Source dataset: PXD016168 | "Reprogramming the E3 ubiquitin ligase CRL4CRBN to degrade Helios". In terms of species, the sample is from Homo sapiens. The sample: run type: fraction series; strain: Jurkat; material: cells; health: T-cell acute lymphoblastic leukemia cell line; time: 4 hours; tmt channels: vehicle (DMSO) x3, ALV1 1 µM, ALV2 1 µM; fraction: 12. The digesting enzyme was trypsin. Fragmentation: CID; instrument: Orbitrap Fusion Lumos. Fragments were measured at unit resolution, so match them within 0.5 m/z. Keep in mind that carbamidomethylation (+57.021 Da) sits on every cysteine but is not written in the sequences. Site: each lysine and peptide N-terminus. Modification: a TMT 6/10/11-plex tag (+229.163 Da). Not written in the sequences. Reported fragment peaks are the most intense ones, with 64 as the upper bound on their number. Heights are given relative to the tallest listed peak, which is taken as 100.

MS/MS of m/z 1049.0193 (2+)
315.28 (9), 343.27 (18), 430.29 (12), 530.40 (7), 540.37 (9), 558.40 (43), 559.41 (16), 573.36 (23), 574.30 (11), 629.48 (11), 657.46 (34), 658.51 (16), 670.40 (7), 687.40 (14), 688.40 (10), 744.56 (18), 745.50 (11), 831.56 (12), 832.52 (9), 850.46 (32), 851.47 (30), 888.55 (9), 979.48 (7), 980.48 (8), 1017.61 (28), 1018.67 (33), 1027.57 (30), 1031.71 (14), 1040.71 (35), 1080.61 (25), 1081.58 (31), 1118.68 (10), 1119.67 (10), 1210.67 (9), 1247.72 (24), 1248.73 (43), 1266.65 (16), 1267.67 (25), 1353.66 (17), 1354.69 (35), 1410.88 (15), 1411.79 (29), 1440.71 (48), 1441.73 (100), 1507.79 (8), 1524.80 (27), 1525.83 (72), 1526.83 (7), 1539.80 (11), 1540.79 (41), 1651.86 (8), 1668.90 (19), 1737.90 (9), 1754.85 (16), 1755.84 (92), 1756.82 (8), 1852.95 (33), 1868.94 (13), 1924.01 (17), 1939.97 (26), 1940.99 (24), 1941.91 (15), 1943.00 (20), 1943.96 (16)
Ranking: {"ISQVSSGETEYNPTEAR": "99%"}
Modifications: only the fixed ones | Calculated monoisotopic mass: 2096.0225 Da | Precursor mass error: +0.7 ppm | Taxon: Homo sapiens | Stretches of unproven order: P13-R17
What each peak is:
573.36 y5
687.40 y6
850.46 y7
979.48 y8
1080.61 y9
1266.65 y11
1353.66 y12
1440.71 y13
1539.80 y14
1754.85 y16
343.27 b1
430.29 b2
558.40 b3
657.46 b4
744.56 b5
831.56 b6
888.55 b7
1017.61 b8
1118.68 b9
1247.72 b10
1410.88 b11
1524.80 b12
670.40 y6-NH3
1737.90 y16-NH3
540.37 b3-H2O
1507.79 b12-NH3
315.28 a1
530.40 a3
629.48 a4
559.41 b3 iso1
574.30 y5 iso1
658.51 b4 iso1
745.50 b5 iso1